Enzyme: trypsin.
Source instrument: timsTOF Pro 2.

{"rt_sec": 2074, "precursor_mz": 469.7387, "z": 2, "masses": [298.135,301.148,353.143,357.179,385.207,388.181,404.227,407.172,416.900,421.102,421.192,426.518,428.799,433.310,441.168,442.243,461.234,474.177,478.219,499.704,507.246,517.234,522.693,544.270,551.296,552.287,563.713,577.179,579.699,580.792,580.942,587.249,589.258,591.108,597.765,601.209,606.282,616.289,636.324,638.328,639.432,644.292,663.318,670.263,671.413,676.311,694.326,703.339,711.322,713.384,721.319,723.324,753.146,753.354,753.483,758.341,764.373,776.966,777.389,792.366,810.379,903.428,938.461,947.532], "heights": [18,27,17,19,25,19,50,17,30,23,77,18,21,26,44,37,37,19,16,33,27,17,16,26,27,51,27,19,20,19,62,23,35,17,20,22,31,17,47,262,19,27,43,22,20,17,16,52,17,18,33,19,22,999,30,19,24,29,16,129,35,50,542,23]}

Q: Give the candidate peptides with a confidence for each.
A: GKDSFWAK, near certain

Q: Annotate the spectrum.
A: b3 at 301.148 | b4 at 388.181 | y3 at 404.227 | b5-H2O at 517.234 | y4 at 551.296 | y5 at 638.328 | y6 at 753.354 | a7 at 764.373 | b7 at 792.366

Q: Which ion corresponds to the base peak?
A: The signal at m/z 753.354 corresponds to y6, namely the last 6 residues (DSFWAK), charge 1+.

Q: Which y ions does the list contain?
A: y3, y4, y5 and y6.

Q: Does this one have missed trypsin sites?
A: 1 missed: after K2.